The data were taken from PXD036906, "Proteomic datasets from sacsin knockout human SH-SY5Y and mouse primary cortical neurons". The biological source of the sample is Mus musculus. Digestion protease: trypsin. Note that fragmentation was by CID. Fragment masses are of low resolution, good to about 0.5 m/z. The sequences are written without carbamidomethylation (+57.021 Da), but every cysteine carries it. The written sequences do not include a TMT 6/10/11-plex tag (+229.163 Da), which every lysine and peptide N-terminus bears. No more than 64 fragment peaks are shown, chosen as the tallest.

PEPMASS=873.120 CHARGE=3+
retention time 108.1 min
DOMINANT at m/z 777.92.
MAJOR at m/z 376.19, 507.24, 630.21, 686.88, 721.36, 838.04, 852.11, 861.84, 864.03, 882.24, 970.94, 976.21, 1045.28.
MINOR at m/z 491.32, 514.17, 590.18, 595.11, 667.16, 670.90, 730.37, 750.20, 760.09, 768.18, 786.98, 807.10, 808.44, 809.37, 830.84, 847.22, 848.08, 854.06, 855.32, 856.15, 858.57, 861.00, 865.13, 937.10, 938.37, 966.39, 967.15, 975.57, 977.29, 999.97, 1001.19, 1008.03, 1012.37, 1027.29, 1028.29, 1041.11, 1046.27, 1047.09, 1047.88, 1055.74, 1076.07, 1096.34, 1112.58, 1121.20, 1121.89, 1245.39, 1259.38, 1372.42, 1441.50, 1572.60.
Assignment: YLDLFTNYISLYNTCMK, probability 99%
Modifications: only the fixed ones; Molecular formula: C115[13C]8H187N23[15N]2O33S2; Calculated monoisotopic mass: 2616.3374 Da; Share of listed intensity explained: 56%; Backbone bonds with an ion: 10 of 16; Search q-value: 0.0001; Protein match: ER lumen protein-retaining receptor 1 (Kdelr1, Q99JH8); Position in protein: 48-64; Precursor neutral mass: 2616.338 Da; Order taken from the database: Y1-N7
Fragment ions:
y_1 376.19
y_2 507.24
b_8²⁺ 630.21
y_3 667.16
b_9²⁺ 686.88
b_10-H2O²⁺ 721.36
b_10²⁺ 730.37
y_4-H2O 750.20
y_4 768.18
b_11-H2O²⁺ 777.92
b_11²⁺ 786.98
y_5 882.24
b_14²⁺ 976.21
y_6-H2O 1027.29
y_6 1045.28
y_6 13C 1046.27
b_15-H2O²⁺ 1047.09
b_7 1096.34
b_16²⁺ 1121.20
y_8 1245.39
b_8 1259.38
b_9 1372.42
b_10-H2O 1441.50
b_11 1572.60